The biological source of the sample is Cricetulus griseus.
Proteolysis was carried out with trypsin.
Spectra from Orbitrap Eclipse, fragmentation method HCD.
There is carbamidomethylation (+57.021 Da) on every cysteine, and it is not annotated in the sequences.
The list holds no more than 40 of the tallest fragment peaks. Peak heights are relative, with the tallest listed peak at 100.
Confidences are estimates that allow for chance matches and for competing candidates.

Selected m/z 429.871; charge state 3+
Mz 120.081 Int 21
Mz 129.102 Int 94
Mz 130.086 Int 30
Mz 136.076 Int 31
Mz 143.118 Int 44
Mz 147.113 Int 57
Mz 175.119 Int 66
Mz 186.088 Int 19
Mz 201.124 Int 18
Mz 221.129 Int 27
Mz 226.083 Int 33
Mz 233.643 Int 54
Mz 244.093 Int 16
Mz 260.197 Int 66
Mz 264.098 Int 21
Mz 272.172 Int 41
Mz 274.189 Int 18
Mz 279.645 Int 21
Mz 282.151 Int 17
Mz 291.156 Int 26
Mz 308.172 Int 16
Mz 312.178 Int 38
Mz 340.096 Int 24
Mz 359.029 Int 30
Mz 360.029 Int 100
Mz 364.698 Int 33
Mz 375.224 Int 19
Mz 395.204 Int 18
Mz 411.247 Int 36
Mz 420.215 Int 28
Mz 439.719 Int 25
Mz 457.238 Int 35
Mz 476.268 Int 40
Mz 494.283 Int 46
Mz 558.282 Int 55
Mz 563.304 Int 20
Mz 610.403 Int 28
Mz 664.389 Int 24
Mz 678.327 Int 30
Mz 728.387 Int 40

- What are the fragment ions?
  y1 = 175.119, y4 = 558.282, y4-CH4SO = 494.283, y6 = 728.387, y2 = 312.178, y3 = 411.247, y8 2+ = 457.238, y6 2+ = 364.698, b2-H2O = 226.083, y7-NH3 2+ = 420.215, y6-CH4SO = 664.389, y4 2+ = 279.645, b2 = 244.093

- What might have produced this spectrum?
  ENMGQGIM[+15.9949]VHR
How sure: secure, 99%

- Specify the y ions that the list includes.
  y1, y2, y3, y4, y6 and y8.

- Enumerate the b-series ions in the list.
  b2.

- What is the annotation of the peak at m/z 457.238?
  The signal at m/z 457.238 is annotated y8 2+: the last 8 residues (GQGIMVHR), charge 2+.

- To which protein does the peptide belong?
  Epoxide hydrolase (LOC100758590, A0A8C2QP60), residues 376 to 386; it is shared, with other genes numbering 2.